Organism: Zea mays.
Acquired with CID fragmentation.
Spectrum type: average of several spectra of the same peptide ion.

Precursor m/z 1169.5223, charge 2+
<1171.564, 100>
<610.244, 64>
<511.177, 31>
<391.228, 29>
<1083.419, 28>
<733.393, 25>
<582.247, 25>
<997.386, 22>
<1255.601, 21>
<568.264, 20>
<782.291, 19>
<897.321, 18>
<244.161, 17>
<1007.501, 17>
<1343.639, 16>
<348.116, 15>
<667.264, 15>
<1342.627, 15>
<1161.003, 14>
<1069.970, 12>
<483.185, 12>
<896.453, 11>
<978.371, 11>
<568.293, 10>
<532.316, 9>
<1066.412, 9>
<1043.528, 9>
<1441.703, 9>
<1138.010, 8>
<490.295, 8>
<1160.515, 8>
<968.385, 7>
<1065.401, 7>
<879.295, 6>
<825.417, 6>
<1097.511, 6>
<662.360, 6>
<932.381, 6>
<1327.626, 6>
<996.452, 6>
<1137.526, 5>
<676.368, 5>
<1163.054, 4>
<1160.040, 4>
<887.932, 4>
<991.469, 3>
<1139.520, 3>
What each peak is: 244.161 (y2 +PK) | 391.228 (y3 +F) | 490.295 (y4 +V) | 676.368 (y5 +W) | 733.393 (y6 +G) | 896.453 (y7 +Y) | 1043.528 (y8 +F) | 1255.601 (y10 +PD) | 1342.627 (y11 +S) | 1441.703 (y12 +V) | 348.116 (b3 +AEM[Oxidation]) | 511.177 (b4 +Y) | 610.244 (b5 +V) | 667.264 (b6 +G) | 782.291 (b7 +D) | 897.321 (b8 +D) | 1083.419 (b10 +VS) | 879.295 (b8-H2O) | 932.381 (b9-CH4SO) | 978.371 (b9-H2O) | 1065.401 (b10-H2O) | 483.185 (a4) | 582.247 (a5) | 1160.515 (p-H2O²⁺) | 1161.003 (p-NH3²⁺) | 1343.639 (y11 M+1)
Best candidate: AEM[Oxidation]YVGDDVSPDFYGWVFPK
Probability correct: 0.99
Competing matches: none
Modifications: oxidation on M3; Formula: C110H148N22O33S; Calculated mass: 2337.0300 Da; Bonds covered: 15 of 19; Residues the ladder does not order: A1-M3, P11-D12, P19-K20